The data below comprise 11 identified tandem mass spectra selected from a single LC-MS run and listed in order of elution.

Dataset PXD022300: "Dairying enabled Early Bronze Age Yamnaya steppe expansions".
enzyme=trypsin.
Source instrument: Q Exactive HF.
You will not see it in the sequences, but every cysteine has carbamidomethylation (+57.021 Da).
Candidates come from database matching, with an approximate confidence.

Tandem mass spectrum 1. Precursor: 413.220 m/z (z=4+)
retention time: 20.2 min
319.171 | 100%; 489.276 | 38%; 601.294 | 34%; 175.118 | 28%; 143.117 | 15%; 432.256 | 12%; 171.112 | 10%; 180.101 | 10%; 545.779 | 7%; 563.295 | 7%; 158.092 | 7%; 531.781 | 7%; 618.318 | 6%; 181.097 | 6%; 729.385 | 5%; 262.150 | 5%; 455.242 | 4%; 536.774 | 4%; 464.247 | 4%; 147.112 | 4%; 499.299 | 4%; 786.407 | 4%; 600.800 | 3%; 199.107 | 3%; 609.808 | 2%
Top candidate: LRESDKPTYAGLGSR
Match confidence: high
Close rivals: none
PTMs: none; Monoisotopic mass: 1648.8533 Da; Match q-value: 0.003
Peak identities: GL-CO internal (143.117) | y1-NH3 (158.092) | GL internal (171.112) | y1 (175.118) | PT-H2O internal (181.097) | PT internal (199.107) | y2 (262.150) | y3 (319.171) | y4 (432.256) | b8-H2O 2+ (455.242) | b8 2+ (464.247) | y5 (489.276) | b9-H2O 2+ (536.774) | b9 2+ (545.779) | b11-H2O 2+ (600.800) | b5 (601.294) | b11 2+ (609.808) | b6 (729.385)

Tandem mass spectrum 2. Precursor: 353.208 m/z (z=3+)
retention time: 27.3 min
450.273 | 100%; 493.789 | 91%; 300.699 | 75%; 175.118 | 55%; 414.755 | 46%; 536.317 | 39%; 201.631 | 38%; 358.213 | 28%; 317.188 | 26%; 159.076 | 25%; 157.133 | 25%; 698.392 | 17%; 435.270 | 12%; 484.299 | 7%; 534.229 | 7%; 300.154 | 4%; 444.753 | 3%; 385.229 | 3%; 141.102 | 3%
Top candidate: ASALDVVARR
Match confidence: high
Close rivals: none
PTMs: none; Monoisotopic mass: 1056.6040 Da; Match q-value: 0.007
Peak identities: b2 (159.076) | y1 (175.118) | y3 2+ (201.631) | ALD internal (300.154) | y5 2+ (300.699) | y6 2+ (358.213) | y3-NH3 (385.229) | y7 2+ (414.755) | y8 2+ (450.273) | y4-NH3 (484.299) | y9 2+ (493.789) | y6-NH3 (698.392)

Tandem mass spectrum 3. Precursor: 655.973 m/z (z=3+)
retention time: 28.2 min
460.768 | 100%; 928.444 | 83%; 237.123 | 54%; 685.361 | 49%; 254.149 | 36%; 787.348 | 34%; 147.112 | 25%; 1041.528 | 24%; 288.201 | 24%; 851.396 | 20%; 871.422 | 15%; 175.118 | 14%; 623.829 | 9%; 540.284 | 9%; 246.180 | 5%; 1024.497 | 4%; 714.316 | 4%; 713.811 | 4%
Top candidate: TYKFEGEARDNDYMVK
Match confidence: fairly high
Close rivals: none
PTMs: none; Monoisotopic mass: 1964.8938 Da; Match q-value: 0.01
Peak identities: y1 (147.112) | a2 (237.123) | y2 (246.180) | b4 (540.284) | b12 2+ (713.811) | b12 2+ iso1 (714.316) | y13 2+ (787.348) | y14 2+ (851.396)

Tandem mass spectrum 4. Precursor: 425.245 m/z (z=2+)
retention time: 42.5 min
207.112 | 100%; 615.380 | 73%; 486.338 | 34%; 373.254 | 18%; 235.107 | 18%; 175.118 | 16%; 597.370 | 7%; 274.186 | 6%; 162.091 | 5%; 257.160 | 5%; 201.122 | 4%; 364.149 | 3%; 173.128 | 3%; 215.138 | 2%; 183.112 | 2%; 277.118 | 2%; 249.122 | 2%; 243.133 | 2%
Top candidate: SFEIVVR
Match confidence: fairly high
Close rivals: none
PTMs: none; Monoisotopic mass: 848.4756 Da; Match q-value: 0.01
Peak identities: y1 (175.118) | a2 (207.112) | EI-CO internal (215.138) | b2 (235.107) | EI internal (243.133) | FE-CO internal (249.122) | y2-NH3 (257.160) | y2 (274.186) | FE internal (277.118) | b3 (364.149) | y3 (373.254) | y4 (486.338) | y5-H2O (597.370) | y5 (615.380)

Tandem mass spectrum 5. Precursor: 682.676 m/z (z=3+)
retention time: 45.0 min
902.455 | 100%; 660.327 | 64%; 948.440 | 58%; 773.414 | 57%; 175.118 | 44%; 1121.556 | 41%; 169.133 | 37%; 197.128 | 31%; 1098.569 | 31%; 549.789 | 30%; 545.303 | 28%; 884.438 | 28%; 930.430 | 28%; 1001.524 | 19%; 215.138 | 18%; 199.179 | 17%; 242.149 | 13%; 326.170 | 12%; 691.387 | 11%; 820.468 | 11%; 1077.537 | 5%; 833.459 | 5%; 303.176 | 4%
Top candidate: LRM(+15.99)ELDSSPVEIDELQR
Match confidence: high
Close rivals: none
PTMs: oxidation on M3; Monoisotopic mass: 2045.0099 Da; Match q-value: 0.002
Peak identities: PV-CO internal (169.133) | y1 (175.118) | PV internal (197.128) | LQ internal (242.149) | y2 (303.176) | PVE internal (326.170) | y4 (545.303) | y9 2+ (549.789) | y5 (660.327) | y6 (773.414) | y7-H2O (884.438) | y7 (902.455) | b8-H2O (930.430) | b8 (948.440) | y8 (1001.524) | y9 (1098.569)

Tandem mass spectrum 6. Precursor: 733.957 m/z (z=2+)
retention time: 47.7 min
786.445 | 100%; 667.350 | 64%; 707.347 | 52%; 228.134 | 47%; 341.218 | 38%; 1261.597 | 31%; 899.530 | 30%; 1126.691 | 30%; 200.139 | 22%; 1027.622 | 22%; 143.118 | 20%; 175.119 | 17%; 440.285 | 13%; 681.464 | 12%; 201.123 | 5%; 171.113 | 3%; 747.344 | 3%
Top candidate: NIIVKIPATSVGVR
Match confidence: fairly high
Close rivals: none
PTMs: none; Monoisotopic mass: 1465.8980 Da; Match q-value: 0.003
Peak identities: y1 (175.119) | a2 (200.139) | b2 (228.134) | b3 (341.218) | b4 (440.285) | b6 (681.464) | y8 (786.445) | y9 (899.530) | y10 (1027.622) | y11 (1126.691)

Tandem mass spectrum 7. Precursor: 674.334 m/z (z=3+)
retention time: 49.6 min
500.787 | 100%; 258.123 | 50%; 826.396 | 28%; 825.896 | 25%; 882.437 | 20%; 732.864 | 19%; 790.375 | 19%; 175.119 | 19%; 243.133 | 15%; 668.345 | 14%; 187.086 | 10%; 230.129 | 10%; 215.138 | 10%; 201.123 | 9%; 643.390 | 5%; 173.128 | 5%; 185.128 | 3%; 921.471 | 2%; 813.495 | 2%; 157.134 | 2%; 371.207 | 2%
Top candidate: AWLADEGYDPAYGARPLR
Match confidence: fairly high
Close rivals: none
PTMs: none; Monoisotopic mass: 2019.9803 Da; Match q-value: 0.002
Peak identities: LA-CO internal (157.134) | y1 (175.119) | LA internal (185.128) | a2 (230.129) | b2 (258.123) | b3 (371.207) | y9 2+ (500.787) | y12 2+ (668.345) | y13 2+ (732.864) | y14 2+ (790.375) | y15 2+ (825.896) | y15 2+ iso1 (826.396) | y16 2+ (882.437)

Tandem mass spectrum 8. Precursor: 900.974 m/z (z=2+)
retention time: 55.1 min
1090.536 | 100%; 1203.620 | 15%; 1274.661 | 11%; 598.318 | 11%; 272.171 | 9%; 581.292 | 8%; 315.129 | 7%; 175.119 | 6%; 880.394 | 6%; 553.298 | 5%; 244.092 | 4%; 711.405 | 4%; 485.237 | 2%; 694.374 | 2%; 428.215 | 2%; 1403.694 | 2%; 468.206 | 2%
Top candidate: LGLNEALPISEEATTSR
Match confidence: fairly high
Close rivals: none
PTMs: none; Monoisotopic mass: 1799.9265 Da; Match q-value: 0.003
Peak identities: y1 (175.119) | NE internal (244.092) | NEA internal (315.129) | LNEA internal (428.215) | b6-NH3 (581.292) | b6 (598.318) | b7-NH3 (694.374) | b7 (711.405) | y8 (880.394) | y10 (1090.536) | y11 (1203.620) | y12 (1274.661) | y13 (1403.694)

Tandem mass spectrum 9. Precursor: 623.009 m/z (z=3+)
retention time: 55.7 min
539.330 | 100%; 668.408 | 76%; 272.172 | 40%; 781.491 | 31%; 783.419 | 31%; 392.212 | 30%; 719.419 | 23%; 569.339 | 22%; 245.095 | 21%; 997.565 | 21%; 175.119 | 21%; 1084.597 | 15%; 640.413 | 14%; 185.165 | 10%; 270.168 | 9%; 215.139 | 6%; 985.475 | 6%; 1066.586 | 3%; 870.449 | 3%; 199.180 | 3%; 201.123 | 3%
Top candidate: DRIVAVLTESPM(+15.99)PGIPR
Match confidence: fairly high
Close rivals: none
PTMs: oxidation on M12; Monoisotopic mass: 1866.0033 Da; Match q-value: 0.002
Peak identities: y1 (175.119) | LT internal (215.139) | PM(+15.99) internal (245.095) | y5 2+ (270.168) | y2 (272.172) | y7 2+ (392.212) | y5 (539.330) | y7-CH4SO (719.419) | y7 (783.419) | y8 (870.449) | b9 (997.565) | b10-H2O (1066.586) | b10 (1084.597)

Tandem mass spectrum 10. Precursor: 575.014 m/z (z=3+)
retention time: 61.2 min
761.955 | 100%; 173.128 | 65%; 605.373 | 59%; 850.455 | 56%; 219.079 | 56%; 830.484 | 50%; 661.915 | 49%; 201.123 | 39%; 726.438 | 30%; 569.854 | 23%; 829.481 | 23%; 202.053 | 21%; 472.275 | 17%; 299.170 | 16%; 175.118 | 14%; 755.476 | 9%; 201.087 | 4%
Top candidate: SLAELAAGRVPVVTLAR
Match confidence: fairly high
Close rivals: none
PTMs: none; Monoisotopic mass: 1722.0152 Da; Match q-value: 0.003
Peak identities: a2 (173.128) | y1 (175.118) | AE internal (201.087) | b2 (201.123) | y11 2+ (569.854) | y12 2+ (605.373) | y13 2+ (661.915) | y14 2+ (726.438) | y7 (755.476) | y15 2+ (761.955)

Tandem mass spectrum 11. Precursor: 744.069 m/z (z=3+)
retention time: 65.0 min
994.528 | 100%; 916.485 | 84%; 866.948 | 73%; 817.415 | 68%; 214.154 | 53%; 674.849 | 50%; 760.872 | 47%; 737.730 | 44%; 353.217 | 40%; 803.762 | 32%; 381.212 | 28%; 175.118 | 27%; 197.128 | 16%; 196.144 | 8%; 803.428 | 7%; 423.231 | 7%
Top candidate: EIGVVVLGDFAGIDEGQTVRR
Match confidence: fairly high
Close rivals: none
PTMs: none; Monoisotopic mass: 2229.1753 Da; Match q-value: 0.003
Peak identities: y1 (175.118) | b4-H2O (381.212) | y7 2+ (423.231) | y12 2+ (674.849) | y14 2+ (760.872) | y15 2+ (817.415) | y16 2+ (866.948) | y17 2+ (916.485) | y19 2+ (994.528)